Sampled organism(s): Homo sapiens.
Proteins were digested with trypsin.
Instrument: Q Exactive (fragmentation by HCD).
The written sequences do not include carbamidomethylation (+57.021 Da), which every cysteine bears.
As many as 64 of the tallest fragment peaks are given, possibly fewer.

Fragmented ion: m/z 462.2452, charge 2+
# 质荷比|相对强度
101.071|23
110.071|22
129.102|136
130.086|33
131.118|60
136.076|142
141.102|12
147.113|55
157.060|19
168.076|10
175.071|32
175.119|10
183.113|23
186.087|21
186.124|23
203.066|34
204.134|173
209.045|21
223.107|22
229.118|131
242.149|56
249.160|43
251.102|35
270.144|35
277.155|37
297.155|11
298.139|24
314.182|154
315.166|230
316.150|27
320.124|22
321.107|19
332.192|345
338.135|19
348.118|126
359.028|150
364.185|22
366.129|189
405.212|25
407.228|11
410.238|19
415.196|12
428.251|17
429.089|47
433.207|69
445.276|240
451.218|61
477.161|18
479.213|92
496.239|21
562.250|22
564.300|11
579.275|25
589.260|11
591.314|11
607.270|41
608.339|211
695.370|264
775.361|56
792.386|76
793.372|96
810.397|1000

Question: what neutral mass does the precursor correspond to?
That works out to 922.476 Da: (m/z − 1.00728) × 2.

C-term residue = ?
Lysine (K).

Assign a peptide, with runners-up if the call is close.
LN[Deamidated]SYIQGK
Reliability: 0.99
Close rivals: none

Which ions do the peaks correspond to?
y1 147.113
y2 204.134
y3 332.192
y4 445.276
y5 608.339
y6 695.370
y7 810.397
b2 229.118
b3 316.150
b4 479.213
y1-H2O 129.102
y1-NH3 130.086
y2-H2O 186.124
y3-H2O 314.182
y3-NH3 315.166
y4-NH3 428.251
y5-NH3 591.314
y7-H2O 792.386
y7-NH3 793.372
b3-H2O 298.139
a4 451.218
internal-N[Deamidated]S-CO 175.071
internal-QG 186.087
internal-N[Deamidated]S 203.066
internal-SY-CO 223.107
internal-IQ 242.149
internal-YI-CO 249.160
internal-SY 251.102
internal-YI 277.155
internal-N[Deamidated]SY-H2O 348.118
internal-SYI 364.185
internal-N[Deamidated]SY 366.129
internal-YIQ 405.212
immonium Q 101.071
immonium Y 136.076

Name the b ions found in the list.
b2, b3 and b4.

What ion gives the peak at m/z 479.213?
m/z 479.213 is labelled b4, which refers to the first 4 residues (LNSY), charge 1+.

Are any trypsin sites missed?
No missed cleavages.

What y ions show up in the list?
y1, y2, y3, y4, y5, y6 and y7.